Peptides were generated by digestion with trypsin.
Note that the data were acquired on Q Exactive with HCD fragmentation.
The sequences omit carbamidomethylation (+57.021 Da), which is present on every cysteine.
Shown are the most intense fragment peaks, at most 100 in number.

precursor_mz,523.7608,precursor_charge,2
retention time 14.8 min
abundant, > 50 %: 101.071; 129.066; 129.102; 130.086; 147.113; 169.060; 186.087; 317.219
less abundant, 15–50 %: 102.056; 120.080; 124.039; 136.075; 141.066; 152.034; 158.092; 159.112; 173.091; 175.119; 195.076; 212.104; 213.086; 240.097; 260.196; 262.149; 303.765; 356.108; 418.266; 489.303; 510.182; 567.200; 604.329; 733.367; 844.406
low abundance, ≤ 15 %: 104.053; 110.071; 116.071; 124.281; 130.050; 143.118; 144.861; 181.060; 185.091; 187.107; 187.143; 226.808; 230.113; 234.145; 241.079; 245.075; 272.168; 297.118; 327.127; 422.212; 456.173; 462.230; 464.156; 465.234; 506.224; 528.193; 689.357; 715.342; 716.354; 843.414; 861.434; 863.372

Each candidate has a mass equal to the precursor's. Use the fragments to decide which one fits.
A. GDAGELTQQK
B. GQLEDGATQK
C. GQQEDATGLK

C

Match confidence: 99%
Fragment assignments: 101.071 imm Q | 102.056 imm E | 129.102 y1-H2O | 130.086 y1-NH3 | 147.113 y1 | 158.092 a2 | 169.060 b2-NH3 | 173.091 internal AT | 186.087 b2 | 212.104 internal ATG-H2O | 230.113 internal ATG | 245.075 internal ED | 260.196 y2 | 297.118 b3-NH3 | 317.219 y3 | 418.266 y4 | 422.212 y8-H2O^2 | 489.303 y5 | 604.329 y6 | 733.367 y7 | 843.414 y8-H2O | 844.406 y8-NH3 | 861.434 y8